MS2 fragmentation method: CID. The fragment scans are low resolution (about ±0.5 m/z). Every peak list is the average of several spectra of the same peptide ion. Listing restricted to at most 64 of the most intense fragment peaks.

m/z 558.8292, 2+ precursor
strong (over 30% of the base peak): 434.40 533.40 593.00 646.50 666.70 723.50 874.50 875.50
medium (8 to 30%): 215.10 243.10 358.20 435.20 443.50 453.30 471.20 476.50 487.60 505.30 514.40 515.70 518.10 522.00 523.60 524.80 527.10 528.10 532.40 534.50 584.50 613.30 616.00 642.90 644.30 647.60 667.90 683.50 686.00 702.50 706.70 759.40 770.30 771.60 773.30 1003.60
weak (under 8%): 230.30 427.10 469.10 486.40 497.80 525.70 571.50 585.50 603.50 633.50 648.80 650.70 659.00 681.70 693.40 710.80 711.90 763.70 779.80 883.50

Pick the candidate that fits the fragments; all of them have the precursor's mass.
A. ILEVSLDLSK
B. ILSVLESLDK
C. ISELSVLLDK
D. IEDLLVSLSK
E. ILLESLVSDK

D.

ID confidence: very high, 99%
What each peak is:
874.50  y8
533.40  y5
434.40  y4
646.50  y6
875.50  y8 isotope
683.50  b6
243.10  b2
471.20  b4
215.10  a2
759.40  y7
358.20  b3
647.60  y6 isotope
584.50  b5
453.30  b4-H2O
534.50  y5 isotope
1003.60  y9
435.20  y4 isotope
770.30  b7
585.50  b5 isotope
883.50  b8